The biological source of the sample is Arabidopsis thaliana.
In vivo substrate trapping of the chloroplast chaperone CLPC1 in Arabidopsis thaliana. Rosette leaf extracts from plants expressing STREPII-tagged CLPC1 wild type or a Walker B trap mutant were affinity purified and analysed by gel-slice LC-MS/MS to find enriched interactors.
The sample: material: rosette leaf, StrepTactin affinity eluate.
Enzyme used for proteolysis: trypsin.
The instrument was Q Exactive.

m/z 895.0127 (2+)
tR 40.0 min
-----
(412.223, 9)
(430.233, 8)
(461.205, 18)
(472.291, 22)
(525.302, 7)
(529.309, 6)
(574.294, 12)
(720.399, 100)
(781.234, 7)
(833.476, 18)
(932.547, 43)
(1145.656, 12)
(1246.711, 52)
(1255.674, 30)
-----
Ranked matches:
1. LSQTLTNVVIPTFDIK, fairly high, 90%
Mods: none
Theoretical neutral mass: 1788.0033 Da
Intensity explained: 81%
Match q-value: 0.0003
Observed mass: 1788.011 Da
Order taken from the database: L1-T4, N7-V8, P11-K16
Interpreted peaks: b4-H2O+ = 412.223 | b4+ = 430.233 | internal PTFD = 461.205 | b5-H2O+ = 525.302 | internal PTFDI = 574.294 | y6+ = 720.399 | y7+ = 833.476 | y8+ = 932.547 | y10+ = 1145.656 | y11+ = 1246.711